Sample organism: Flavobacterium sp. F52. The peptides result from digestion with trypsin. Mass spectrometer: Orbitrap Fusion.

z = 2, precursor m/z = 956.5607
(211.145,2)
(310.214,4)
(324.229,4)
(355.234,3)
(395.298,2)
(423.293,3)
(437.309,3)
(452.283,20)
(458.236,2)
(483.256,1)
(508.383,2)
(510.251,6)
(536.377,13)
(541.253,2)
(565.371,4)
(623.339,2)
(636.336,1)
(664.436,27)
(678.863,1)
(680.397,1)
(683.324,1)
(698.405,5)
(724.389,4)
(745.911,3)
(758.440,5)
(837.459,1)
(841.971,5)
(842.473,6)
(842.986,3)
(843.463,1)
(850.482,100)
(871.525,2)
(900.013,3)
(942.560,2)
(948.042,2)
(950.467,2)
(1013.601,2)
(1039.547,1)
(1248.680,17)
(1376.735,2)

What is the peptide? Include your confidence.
{"IVPILQPLSNLTIDFTK": "99%"}

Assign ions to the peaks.
y4 (510.25), y5 (623.34), y6 (724.39), y7 (837.46), y11 (1248.68), y12 (1376.74), y15++ (850.48), y16++ (900.01), b3 (310.21), b4 (423.29), b5 (536.38), b6 (664.44), y15-NH3++ (841.97), a4 (395.30), a5 (508.38), prec-NH3++ (948.04), internal-PI (211.15), internal-PIL (324.23), internal-ILQ (355.23), internal-PILQ (452.28), y15-NH3++ isotope (842.47)

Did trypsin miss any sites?
No, none.

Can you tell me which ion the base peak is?
At m/z 850.482: y15++, corresponding to the last 15 residues (PILQPLSNLTIDFTK), charge 2+.

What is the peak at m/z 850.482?
The peak at m/z 850.482 is the ion y15++, which here means the last 15 residues (PILQPLSNLTIDFTK), charge 2+.

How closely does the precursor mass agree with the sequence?
The expected m/z is 956.5613, making the error -0.7 ppm.